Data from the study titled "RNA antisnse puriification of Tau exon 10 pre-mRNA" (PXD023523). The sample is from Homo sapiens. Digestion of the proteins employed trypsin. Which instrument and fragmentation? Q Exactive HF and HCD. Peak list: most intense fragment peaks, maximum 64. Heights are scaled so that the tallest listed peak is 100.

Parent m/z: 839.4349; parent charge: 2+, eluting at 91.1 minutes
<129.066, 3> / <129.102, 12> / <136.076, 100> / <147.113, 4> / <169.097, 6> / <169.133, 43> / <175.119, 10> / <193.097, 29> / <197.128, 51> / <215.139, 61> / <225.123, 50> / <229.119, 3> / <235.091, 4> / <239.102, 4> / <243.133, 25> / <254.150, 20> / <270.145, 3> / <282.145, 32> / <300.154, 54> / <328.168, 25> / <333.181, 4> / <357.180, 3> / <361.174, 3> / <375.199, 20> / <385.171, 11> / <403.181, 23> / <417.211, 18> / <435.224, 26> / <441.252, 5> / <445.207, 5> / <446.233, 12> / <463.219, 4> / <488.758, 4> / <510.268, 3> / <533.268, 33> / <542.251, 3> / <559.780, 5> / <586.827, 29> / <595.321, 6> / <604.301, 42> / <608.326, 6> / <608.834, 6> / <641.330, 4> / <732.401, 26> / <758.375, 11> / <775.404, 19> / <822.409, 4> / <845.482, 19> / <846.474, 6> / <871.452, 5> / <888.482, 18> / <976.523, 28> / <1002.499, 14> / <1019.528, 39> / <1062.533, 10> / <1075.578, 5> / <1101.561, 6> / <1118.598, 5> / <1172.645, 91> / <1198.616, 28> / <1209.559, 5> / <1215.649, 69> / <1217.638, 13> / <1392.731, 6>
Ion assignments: 147.113 [y1]; 375.199 [y5]; 446.233 [y6]; 533.268 [y7]; 604.301 [y8]; 775.404 [y9]; 888.482 [y10]; 1019.528 [y11]; 510.268 [y11^2]; 1118.598 [y12]; 1215.649 [y13]; 608.326 [y13^2]; 243.133 [b2]; 300.154 [b3]; 463.219 [b4]; 129.102 [y1-18]; 758.375 [y9-17]; 871.452 [y10-17]; 1002.499 [y11-17]; 1101.561 [y12-17]; 1198.616 [y13-17]; 225.123 [b2-18]; 282.145 [b3-18]; 445.207 [b4-18]; 641.330 [b6-18]; 215.139 [a2]; 435.224 [a4]; 129.066 [internal-AG]; 169.133 [internal-PV-28]; 197.128 [internal-PV]; 328.168 [internal-PVM]; 417.211 [internal-GYPV]; 441.252 [internal-PVMI]; 136.076 [Imm-Y]; 608.834 [y13^2 iso1]
Peptide matches:
- EIGYPVMIK(+43.01)ASAGGGGK | 0.90
Modifications: carbamylation on K9
Elemental formula: C73H120N20O23S
Theoretical neutral mass: 1676.8556 Da
Precursor error: -0.2 ppm
Matched intensity: 69%
Bonds covered: 12 of 16
Species: Homo sapiens
Stretches of unproven order: E1-I2